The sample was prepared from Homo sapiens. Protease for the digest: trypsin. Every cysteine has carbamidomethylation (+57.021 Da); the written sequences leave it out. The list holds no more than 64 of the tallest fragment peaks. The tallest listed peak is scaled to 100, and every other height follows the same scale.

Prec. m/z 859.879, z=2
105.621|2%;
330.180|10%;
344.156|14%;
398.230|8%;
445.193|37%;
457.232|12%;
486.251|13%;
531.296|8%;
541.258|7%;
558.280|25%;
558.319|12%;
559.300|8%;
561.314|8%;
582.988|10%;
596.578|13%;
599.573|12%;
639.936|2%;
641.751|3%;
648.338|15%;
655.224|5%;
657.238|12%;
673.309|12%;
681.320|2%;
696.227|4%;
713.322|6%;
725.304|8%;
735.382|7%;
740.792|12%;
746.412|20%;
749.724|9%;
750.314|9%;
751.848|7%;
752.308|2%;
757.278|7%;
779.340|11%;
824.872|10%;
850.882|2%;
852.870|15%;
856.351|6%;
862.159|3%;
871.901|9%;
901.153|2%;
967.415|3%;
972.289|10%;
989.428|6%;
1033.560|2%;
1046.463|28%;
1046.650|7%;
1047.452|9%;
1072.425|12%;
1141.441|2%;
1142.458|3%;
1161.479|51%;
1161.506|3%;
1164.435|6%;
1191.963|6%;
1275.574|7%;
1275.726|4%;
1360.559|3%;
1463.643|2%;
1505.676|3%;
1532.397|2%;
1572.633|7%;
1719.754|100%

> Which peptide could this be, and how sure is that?
TDLDLDGY[Phospho]VSGQEVK
Estimated confidence: 0.99

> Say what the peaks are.
1161.48: y10+; 445.19: b4+; 1046.46: y9+; 558.28: b5+; 746.41: y7+; 486.25: y4-NH3+; 1072.43: b9+; 457.23: int(DLDL); 673.31: b6+; 1572.63: b14+; 751.85: y13++; 989.43: y8+; 1141.44: b10-H2O+; 850.88: prec-H2O++

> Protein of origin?
Epidermal growth factor receptor substrate 15-like 1 (EPS15L1, Q9UBC2), residues 286 to 300.